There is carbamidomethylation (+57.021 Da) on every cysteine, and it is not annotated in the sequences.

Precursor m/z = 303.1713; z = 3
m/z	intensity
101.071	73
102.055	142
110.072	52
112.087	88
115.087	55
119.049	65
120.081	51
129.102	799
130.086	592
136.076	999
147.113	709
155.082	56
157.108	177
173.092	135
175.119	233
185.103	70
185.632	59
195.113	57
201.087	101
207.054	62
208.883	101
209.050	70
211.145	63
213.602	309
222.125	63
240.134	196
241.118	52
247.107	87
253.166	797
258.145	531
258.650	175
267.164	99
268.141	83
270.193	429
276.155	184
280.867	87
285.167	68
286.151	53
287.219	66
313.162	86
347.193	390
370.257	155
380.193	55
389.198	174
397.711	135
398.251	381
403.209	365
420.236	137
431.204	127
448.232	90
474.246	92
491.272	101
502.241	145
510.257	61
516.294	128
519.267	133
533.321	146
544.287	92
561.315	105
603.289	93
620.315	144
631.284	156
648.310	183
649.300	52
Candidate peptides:
#1 LRQYAEK: high, 99%
PTMs: none
Theoretical neutral mass: 906.4923 Da
Protein's organism: Homo sapiens
Order not fixed by the main ion series: none
Peak labels: imm Q (101.071), imm E (102.055), imm R-NH3 (112.087), y1-H2O (129.102), y1-NH3 (130.086), imm Y (136.076), y1 (147.113), internal AE-CO (173.092), internal AE (201.087), b2-NH3 (253.166), y2-H2O (258.145), b2 (270.193), y2 (276.155), internal RQ (285.167), y3 (347.193), a3 (370.257), y6-NH3^2 (389.198), y6^2 (397.711), b3 (398.251), internal RQY (448.232), y4 (510.257), internal RQYA (519.267), a4 (533.321), b4-NH3 (544.287), b4 (561.315)

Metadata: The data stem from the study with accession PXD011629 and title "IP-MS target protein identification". Sample conditions: material: SDS-PAGE gel band of immunoprecipitate; treatment: immunoprecipitation with monoclonal antibody; extract: antibody pull-down, in-gel digest. The protease used was trypsin. Fragmentation method: HCD.